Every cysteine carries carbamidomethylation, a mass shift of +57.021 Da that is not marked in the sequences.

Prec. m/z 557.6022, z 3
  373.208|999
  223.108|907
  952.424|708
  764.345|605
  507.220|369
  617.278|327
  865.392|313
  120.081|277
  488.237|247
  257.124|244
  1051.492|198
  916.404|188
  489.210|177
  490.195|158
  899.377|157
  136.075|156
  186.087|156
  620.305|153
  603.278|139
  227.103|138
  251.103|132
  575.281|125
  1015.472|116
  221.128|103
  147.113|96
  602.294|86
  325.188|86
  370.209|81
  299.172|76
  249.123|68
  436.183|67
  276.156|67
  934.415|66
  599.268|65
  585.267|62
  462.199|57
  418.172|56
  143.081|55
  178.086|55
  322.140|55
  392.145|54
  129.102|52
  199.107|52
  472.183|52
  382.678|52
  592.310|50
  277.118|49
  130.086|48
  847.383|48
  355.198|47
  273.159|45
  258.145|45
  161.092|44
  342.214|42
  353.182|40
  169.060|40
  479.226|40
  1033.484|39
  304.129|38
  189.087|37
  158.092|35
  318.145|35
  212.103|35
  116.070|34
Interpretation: SYANALVSTFEDPEK (99%)
Modifications: none
Mass error: +0.7 ppm
Share of listed intensity explained: 87%
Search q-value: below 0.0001
Protein match: Membrane-associated protein VIPP1, chloroplastic (VIPP1, Q03943)
Protein positions: 73-87
Taxon: Pisum sativum
Assignments:
- 120.081: imm(F)
- 129.102: y1-H2O
- 130.086: y1-NH3
- 136.075: imm(Y)
- 147.113: y1
- 158.092: internal AN-CO
- 161.092: internal ST-CO
- 186.087: internal AN
- 189.087: internal ST
- 199.107: internal PE-CO
- 221.128: internal TF-CO
- 223.108: a2
- 227.103: internal PE
- 249.123: internal TF
- 251.103: b2
- 257.124: internal ANA
- 258.145: y2-H2O
- 276.156: y2
- 277.118: internal FE
- 299.172: internal NAL
- 304.129: b3-H2O
- 322.140: b3
- 355.198: y3-H2O
- 370.209: internal ANAL
- 373.208: y3
- 382.678: y6^2+
- 392.145: internal FED
- 418.172: b4-H2O
- 436.183: b4
- 479.226: a5
- 488.237: y4
- 489.210: b5-H2O
- 490.195: b5-NH3
- 507.220: b5
- 592.310: a6
- 599.268: y5-H2O
- 602.294: b6-H2O
- 603.278: b6-NH3
- 617.278: y5
- 620.305: b6
- 764.345: y6
- 847.383: y7-H2O
- 865.392: y7
- 934.415: y8-H2O
- 952.424: y8
- 1033.484: y9-H2O
- 1051.492: y9

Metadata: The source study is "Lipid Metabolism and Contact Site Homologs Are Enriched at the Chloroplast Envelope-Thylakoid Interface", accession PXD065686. The sample comes from Lathyrus oleraceus. Sample conditions: material: chloroplast membrane fraction; extract: sucrose gradient membrane fraction, in-gel tryptic digest. The digest was prepared with trypsin. The mass spectrometer was Orbitrap Eclipse.